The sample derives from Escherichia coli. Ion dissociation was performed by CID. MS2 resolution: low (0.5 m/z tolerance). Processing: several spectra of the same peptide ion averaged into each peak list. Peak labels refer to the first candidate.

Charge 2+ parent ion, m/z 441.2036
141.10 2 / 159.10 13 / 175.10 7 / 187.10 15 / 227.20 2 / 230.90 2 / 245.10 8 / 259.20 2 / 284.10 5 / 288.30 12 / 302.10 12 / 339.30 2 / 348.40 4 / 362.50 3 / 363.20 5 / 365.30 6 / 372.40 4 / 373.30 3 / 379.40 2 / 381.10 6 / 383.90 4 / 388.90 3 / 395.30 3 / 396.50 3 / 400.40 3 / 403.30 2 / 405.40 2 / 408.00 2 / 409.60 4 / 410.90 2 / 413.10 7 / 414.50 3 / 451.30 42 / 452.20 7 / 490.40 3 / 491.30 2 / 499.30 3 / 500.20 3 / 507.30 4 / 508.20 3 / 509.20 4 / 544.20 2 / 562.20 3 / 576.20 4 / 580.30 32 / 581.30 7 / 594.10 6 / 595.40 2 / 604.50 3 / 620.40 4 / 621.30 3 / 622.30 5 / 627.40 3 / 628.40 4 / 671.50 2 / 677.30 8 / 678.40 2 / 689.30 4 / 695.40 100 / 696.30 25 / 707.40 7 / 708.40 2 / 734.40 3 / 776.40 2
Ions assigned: 175.10 is y(1), 288.30 is y(2), 451.30 is y(3), 580.30 is y(4), 695.40 is y(5), 187.10 is b(2), 302.10 is b(3), 707.40 is b(6), 284.10 is b(3)-H2O, 576.20 is b(5)-H2O, 689.30 is b(6)-H2O, 159.10 is a(2), 452.20 is y(3) iso1, 581.30 is y(4) iso1, 696.30 is y(5) iso1, 708.40 is b(6) iso1
Candidate: DADEYLR [very high]
Mods: none | Explained intensity: 64% | Cleavages seen: 5 of 6 | Organism: Escherichia coli | Order taken from the database: D1-A2